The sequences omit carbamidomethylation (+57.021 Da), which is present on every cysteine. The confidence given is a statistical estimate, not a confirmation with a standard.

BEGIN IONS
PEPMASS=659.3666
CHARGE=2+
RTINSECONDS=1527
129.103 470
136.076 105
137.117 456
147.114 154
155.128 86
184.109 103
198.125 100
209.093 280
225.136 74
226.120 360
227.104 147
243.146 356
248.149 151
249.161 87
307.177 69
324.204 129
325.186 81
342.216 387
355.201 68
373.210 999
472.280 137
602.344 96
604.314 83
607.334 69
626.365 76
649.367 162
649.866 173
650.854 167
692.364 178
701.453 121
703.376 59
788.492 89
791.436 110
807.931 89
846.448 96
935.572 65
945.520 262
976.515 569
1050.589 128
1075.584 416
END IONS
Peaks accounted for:
- 129.103: y1-18
- 136.076: imm(Y)
- 147.114: y1
- 209.093: internal PE-18
- 225.136: b2-18
- 226.120: b2-17
- 227.104: internal PE
- 243.146: b2
- 324.204: b3-18
- 325.186: b3-17
- 342.216: b3
- 355.201: y3-18
- 373.210: y3
- 472.280: y4
- 602.344: y11(2+)
- 626.365: b6
- 650.854: precursor-17(2+)
- 692.364: y6
- 791.436: y7
- 846.448: b8
- 945.520: b9
- 976.515: y9
- 1075.584: y10
ID: NKVGQVGYVPEK
Match confidence: high
Next best: nothing close
Modified residues: none
Molecular formula: C59H96N16O18
Calculated mass: 1316.7089 Da
Explained intensity: 73%
Protein match: F-BAR and double SH3 domains protein 2 (FCHSD2, O94868)
Protein positions: 512-523
Observed mass: 1316.719 Da
Residues whose order the peaks leave open: G4-Q5, G7-Y8, P10-E11

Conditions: Taxon: Homo sapiens. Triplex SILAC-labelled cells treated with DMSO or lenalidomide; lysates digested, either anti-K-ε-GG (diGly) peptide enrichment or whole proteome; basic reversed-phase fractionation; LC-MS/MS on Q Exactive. Recorded for this sample: extract: whole proteome; method: triplex SILAC (light/medium/heavy), basic reversed-phase fractionation, Q Exactive; silac mix: light DMSO, medium lenalidomide 1 uM, heavy lenalidomide 10 uM; fraction: 15. Proteolytic enzyme: trypsin. MS/MS fragmentation: HCD.